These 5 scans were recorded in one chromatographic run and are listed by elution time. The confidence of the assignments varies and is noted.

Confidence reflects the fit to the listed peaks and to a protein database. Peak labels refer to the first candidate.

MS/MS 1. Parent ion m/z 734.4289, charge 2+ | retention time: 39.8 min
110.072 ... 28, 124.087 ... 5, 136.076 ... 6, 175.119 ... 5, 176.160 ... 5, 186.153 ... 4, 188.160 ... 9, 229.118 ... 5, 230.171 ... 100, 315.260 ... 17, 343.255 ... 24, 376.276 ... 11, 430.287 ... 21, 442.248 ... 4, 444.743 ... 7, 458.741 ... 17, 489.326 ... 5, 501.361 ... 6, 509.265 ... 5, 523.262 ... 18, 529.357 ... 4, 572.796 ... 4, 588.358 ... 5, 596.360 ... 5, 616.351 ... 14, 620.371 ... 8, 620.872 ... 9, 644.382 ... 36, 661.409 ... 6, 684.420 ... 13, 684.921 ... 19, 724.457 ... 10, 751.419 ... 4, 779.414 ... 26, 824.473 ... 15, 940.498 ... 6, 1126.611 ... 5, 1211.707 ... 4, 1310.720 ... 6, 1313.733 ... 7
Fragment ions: 376.28 -> y1 +K(+229.16) | 661.41 -> y3 +GK(+100.02) | 824.47 -> y4 +Y | 343.26 -> b1 +(+229.16)-L | 430.29 -> b2 +S | 529.36 -> b3 +V | 644.38 -> b4 +D | 315.26 -> a1 | 501.36 -> a3 | 136.08 -> imm(Y) | 230.17 -> cleaved tag
Suggested sequence: (+229.16)-LSVDYGK(+100.02)K(+229.16), 0.90
Precursor error: +3.1 ppm
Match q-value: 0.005
Residues the ladder does not order: G6-K7

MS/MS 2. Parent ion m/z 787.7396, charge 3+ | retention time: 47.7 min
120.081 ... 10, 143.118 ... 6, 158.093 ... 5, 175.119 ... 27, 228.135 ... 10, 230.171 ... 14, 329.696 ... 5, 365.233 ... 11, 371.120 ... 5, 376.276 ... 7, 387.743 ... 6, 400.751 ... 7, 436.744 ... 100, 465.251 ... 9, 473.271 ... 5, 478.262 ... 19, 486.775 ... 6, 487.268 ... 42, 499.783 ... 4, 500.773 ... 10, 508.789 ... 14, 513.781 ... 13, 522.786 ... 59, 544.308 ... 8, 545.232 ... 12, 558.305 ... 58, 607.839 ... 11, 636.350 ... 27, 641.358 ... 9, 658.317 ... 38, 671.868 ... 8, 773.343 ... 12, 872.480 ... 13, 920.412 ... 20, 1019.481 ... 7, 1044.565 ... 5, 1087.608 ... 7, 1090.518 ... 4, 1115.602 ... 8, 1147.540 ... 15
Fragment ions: 175.12 -> y1 +R | 545.23 -> y5 | 658.32 -> y6 +I | 773.34 -> y7 +D | 920.41 -> y8 +F | 1019.48 -> y9 +V | 1090.52 -> y10 +A | 1147.54 -> y11 +G | 329.70 -> b5^2 | 872.48 -> b7 +VD | 436.74 -> b7^2 | 487.27 -> b8^2 +T | 1044.57 -> b9 +A | 522.79 -> b9^2 | 1115.60 -> b10 +A | 558.31 -> b10^2 | 607.84 -> b11^2 +V | 636.35 -> b12^2 +G | 671.87 -> b13^2 +A | 158.09 -> y1-NH3 | 641.36 -> b5-NH3 | 478.26 -> b8-H2O^2 | 513.78 -> b9-H2O^2 | 1087.61 -> a10 | 228.14 -> int AVG | 371.12 -> int SN(-17.03)AD | 120.08 -> imm(F) | 230.17 -> cleaved tag
Suggested sequence: (+229.16)-RGTGGVDTAAVGAVFDISN(-17.03)ADR, 0.70

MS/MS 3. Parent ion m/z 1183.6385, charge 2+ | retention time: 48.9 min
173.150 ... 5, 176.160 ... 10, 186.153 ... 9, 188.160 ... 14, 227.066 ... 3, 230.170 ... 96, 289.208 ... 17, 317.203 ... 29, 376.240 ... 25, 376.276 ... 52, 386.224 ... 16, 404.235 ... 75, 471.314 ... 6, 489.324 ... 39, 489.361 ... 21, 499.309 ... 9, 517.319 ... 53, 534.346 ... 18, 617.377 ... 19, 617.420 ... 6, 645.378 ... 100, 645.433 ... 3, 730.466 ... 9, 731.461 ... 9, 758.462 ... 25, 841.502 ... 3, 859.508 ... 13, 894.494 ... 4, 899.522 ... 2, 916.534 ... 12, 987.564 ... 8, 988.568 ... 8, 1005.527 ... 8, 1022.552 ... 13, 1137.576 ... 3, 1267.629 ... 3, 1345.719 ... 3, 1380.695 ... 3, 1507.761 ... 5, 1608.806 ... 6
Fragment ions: 376.28 -> y1 +K(+229.16) | 489.36 -> y2 +L | 617.42 -> y3 +Q | 731.46 -> y4 +N | 894.49 -> y5 +M(+31.99) | 1022.55 -> y6 +Q | 1137.58 -> y7 +D | 1507.76 -> y11 | 1608.81 -> y12 +T | 317.20 -> b1 +(+229.16)-S | 404.24 -> b2 +S | 517.32 -> b3 +I | 645.38 -> b4 +Q | 758.46 -> b5 +I | 859.51 -> b6 +T | 916.53 -> b7 +G | 987.56 -> b8 +A | 1005.53 -> y6-NH3 | 386.22 -> b2-H2O | 499.31 -> b3-H2O | 841.50 -> b6-H2O | 289.21 -> a1 | 376.24 -> a2 | 489.32 -> a3 | 730.47 -> a5 | 230.17 -> cleaved tag | 988.57 -> b8 13C
Suggested sequence: (+229.16)-SSIQITGALEDQM(+31.99)NQLK(+229.16), 0.90
Precursor error: +2.5 ppm
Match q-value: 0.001
Residues the ladder does not order: L9-E10

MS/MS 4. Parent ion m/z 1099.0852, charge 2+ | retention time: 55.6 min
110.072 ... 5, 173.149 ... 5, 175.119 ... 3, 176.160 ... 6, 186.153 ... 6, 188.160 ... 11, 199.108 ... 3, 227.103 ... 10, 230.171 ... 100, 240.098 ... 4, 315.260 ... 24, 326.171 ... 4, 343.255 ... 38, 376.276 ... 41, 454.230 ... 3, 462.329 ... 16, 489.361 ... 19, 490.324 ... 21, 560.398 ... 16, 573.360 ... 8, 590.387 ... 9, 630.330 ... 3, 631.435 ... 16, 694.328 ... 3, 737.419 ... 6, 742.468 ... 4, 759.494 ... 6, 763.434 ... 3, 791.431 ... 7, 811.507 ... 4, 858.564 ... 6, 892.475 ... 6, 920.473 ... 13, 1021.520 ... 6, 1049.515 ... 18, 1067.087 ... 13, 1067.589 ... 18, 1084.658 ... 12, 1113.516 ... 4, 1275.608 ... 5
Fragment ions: 376.28 -> y1 +K(+229.16) | 489.36 -> y2 +L | 560.40 -> y3 +A | 631.44 -> y4 +A | 759.49 -> y5 +Q | 858.56 -> y6 +V | 1084.66 -> y8 +PE | 343.26 -> b1 +(+229.16)-L | 490.32 -> b2 +F | 1113.52 -> b6 | 742.47 -> y5-NH3 | 573.36 -> b3-CH4SO | 791.43 -> b4-CH4SO | 920.47 -> b5-CH4SO | 1049.52 -> b6-CH4SO | 1275.61 -> b8-CH4SO | 315.26 -> a1 | 462.33 -> a2 | 1067.09 -> precursor-CH4SO^2 | 199.11 -> int EP-CO | 227.10 -> int EP | 326.17 -> int PEV | 454.23 -> int PEVQ | 230.17 -> cleaved tag | 1067.59 -> precursor-CH4SO^2 13C
Suggested sequence: (+229.16)-LFM(+15.99)W(+31.99)EEPEVQAALK(+229.16), 0.85
Precursor error: +0.7 ppm
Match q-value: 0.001
Residues the ladder does not order: M3-E6, P7-E8

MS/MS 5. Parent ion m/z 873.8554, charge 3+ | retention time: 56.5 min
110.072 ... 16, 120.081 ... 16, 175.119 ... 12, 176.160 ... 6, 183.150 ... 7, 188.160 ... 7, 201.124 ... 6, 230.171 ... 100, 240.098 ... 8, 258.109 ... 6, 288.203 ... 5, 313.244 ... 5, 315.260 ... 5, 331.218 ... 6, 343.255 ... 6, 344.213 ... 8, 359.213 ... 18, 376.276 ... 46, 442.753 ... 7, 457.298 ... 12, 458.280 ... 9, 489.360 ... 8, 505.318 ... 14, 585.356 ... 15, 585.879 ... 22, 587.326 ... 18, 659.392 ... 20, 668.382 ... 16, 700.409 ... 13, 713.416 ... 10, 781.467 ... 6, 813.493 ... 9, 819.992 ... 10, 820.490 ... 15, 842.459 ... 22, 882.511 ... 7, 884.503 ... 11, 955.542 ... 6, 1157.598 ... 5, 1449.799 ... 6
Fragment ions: 376.28 -> y1 +K(+229.16) | 505.32 -> y2 +E | 668.38 -> y3 +Y | 781.47 -> y4 +I | 882.51 -> y5 +T | 1449.80 -> y10 | 359.21 -> b1 +(+229.16)-E | 458.28 -> b2 +V | 587.33 -> b3 +E | 700.41 -> b4 +L | 813.49 -> b5 +L | 585.88 -> b6^2 +K(+229.16) | 819.99 -> b10^2 | 331.22 -> a1 | 230.17 -> cleaved tag | 820.49 -> b10^2 13C
Suggested sequence: (+229.16)-EVELLK(+229.16)PIE(+14.02)DVTIYEK(+229.16), 0.65; else (+229.16)-EVELLK(+229.16)PIED(+14.02)VTIYEK(+229.16), 0.20

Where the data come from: The material is from Mus musculus. The sample: strain: C57BL/6 background; material: tibialis anterior muscle; health: mixed: healthy and Duchenne muscular dystrophy models; time: 80 weeks of age; multiplexed genotypes: wild type, mdx, mdx52 (3 mice each); fraction: IEF fraction 43. The sample was digested using trypsin. Spectra were recorded on Q Exactive using HCD fragmentation.